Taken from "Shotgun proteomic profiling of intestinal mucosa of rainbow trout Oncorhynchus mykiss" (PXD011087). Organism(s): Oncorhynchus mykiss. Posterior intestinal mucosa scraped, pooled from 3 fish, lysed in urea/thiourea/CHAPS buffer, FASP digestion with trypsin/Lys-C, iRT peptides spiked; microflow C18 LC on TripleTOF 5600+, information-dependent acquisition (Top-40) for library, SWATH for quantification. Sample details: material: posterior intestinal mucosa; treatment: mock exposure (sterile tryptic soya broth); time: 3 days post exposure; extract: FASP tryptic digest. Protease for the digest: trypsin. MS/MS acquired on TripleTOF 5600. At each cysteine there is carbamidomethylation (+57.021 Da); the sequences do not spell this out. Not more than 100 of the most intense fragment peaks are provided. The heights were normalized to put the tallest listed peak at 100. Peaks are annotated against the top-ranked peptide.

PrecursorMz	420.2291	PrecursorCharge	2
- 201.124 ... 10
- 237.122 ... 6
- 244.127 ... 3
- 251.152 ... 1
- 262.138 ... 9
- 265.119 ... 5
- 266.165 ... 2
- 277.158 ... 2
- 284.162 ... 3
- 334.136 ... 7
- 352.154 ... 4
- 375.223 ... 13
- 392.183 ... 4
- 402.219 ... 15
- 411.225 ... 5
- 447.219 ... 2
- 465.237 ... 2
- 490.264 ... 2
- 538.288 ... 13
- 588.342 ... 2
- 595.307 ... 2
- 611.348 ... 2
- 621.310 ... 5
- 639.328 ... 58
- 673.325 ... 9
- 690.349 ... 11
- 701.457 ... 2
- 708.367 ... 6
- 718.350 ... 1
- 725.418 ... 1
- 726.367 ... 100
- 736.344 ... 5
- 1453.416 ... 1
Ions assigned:
201.124,b2
237.122,internal TY-CO
244.127,y2-H2O
262.138,y2
265.119,internal TY
284.162,b3-H2O
375.223,y3
392.183,internal YLD
411.225,p-H2O++
447.219,b4-H2O
465.237,b4
538.288,y4
639.328,y5
726.367,y6
Assignment: LSTYLDK
Assignment confidence: 0.99
Alternatives: none
Modified residues: none | Matched intensity: 75% | Backbone bonds with an ion: 5 of 6 | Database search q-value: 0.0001 | Precursor neutral mass: 838.444 Da | Residues whose order the peaks leave open: D6-K7